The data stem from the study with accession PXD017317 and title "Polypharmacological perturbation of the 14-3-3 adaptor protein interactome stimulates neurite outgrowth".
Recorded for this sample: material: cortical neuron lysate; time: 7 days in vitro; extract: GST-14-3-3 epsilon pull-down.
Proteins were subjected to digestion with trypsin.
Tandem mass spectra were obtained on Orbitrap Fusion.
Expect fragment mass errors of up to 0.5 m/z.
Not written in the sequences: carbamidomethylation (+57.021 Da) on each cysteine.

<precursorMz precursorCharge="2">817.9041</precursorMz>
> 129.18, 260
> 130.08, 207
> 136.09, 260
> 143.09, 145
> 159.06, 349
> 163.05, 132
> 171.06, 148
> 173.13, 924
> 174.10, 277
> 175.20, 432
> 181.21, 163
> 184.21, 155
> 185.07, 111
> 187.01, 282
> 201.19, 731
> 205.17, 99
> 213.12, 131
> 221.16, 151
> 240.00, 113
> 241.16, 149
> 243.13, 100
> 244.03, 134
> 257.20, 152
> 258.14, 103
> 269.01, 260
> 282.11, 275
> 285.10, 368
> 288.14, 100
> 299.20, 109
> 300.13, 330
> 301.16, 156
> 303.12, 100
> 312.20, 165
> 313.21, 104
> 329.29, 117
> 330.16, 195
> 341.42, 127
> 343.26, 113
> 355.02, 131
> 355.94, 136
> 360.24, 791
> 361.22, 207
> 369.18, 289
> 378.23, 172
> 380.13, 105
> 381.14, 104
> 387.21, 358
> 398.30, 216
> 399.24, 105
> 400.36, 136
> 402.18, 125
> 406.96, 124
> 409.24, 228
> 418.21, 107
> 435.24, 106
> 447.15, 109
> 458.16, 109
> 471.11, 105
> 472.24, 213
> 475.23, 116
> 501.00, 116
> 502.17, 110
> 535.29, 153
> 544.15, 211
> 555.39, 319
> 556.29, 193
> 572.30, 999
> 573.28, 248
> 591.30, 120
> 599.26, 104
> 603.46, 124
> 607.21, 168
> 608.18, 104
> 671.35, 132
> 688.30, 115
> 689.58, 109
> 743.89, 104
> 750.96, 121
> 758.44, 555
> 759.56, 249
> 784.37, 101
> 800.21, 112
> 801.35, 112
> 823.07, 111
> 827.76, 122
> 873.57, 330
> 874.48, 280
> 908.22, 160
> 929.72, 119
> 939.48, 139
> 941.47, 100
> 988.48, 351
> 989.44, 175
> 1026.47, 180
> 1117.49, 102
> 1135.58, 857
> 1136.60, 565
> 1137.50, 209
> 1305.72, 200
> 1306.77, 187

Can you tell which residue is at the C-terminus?
R (arginine).

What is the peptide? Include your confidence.
SLEGIFDDSVPDGKR, 0.99

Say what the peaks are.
{"173.13": "a(2)", "175.20": "y(1)", "201.19": "b(2)", "303.12": "y(2)", "312.20": "b(3)-H2O", "330.16": "b(3)", "343.26": "y(3)-NH3", "360.24": "y(3)", "361.22": "y(3) 13C", "369.18": "b(4)-H2O", "387.21": "b(4)", "472.24": "a(5)", "475.23": "y(4)", "572.30": "y(5)", "573.28": "y(5) 13C", "671.35": "y(6)", "758.44": "y(7)", "759.56": "y(7) 13C", "873.57": "y(8)", "988.48": "y(9)", "989.44": "y(9) 13C", "1135.58": "y(10)", "1136.60": "y(10) 13C", "1305.72": "y(12)", "1306.77": "y(12) 13C"}

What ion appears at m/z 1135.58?
m/z: 1135.58 | Ion: y(10) | Description: the last 10 residues (FDDSVPDGKR), charge 1+

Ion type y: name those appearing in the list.
y1, y2, y3, y4, y5, y6, y7, y8, y9, y10 and y12.

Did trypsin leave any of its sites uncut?
1; cleavage was missed after K14.

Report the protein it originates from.
TIAM Rac1 associated GEF 1 (Tiam1, A0ABK0LCY7), residues 744 to 758.